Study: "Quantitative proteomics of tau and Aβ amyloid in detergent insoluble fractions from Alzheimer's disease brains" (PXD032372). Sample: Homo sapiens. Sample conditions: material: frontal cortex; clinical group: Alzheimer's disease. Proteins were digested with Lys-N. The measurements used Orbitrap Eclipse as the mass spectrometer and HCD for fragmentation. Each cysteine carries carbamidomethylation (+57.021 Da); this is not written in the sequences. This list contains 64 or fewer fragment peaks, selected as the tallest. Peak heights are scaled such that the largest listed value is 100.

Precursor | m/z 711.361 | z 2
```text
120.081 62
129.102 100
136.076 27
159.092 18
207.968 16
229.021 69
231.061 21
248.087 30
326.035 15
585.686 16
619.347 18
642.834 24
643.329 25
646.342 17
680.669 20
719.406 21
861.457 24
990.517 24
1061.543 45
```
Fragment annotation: 248.087 (y2 +ND), 619.347 (b5), 861.457 (b7 +EL), 990.517 (b8 +E), 1061.543 (b9 +A), 231.061 (y2-17), 120.081 (Imm-F)
Proposed sequence: KTLEFELEALND (confidence 90%)
Modifications: none
Elemental formula: C63H100N14O23
Share of listed intensity explained: 38%
Bonds covered: 5 of 11
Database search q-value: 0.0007
Organism: Homo sapiens
Precursor neutral mass: 1420.707 Da